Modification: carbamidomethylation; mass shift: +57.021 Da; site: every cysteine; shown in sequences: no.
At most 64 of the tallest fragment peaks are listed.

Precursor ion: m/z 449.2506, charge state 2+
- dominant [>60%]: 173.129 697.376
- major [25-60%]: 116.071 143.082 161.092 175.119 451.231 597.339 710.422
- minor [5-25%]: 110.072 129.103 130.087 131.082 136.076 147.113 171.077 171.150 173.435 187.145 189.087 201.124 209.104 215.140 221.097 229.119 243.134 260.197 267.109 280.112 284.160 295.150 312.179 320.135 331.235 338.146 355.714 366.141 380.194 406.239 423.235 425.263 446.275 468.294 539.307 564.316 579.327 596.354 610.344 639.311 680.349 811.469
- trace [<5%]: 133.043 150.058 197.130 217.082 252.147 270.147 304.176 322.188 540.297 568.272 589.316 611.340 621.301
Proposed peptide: SLSANLHR (0.99)
Chemical formula: C37H64N14O12 | Calculated monoisotopic mass: 896.4828 Da | Mass error: +4.3 ppm | Share of listed intensity explained: 34% | Backbone bonds with an ion: 6 of 7
Identified fragments: 175.12 is y(1), 312.18 is y(2), 425.26 is y(3), 539.31 is y(4), 610.34 is y(5), 697.38 is y(6), 201.12 is b(2), 295.15 is y(2)-NH3, 680.35 is y(6)-NH3, 270.15 is b(3)-H2O, 173.13 is a(2), 110.07 is H immonium
Probably mixed in: STLEHALK, charge 2, m/z 449.75; its peaks: 147.11 is y(1), 189.09 is b(2), 260.20 is y(2), 331.24 is y(3), 468.29 is y(4), 568.27 is b(5), 597.34 is y(5), 639.31 is b(6), 710.42 is y(6), 811.47 is y(7)

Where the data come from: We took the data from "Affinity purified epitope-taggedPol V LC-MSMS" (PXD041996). The sample under study is from Arabidopsis thaliana. Sample conditions: strain: T87 cell line; material: cultured cells; genotype: stably expressing 3xFLAG-10xHis-NRPE1 and GFP; extract: anti-FLAG affinity purified Pol V complex; medium: JPL3 medium. Cleavage enzyme: trypsin. Instrument: Q Exactive, HCD.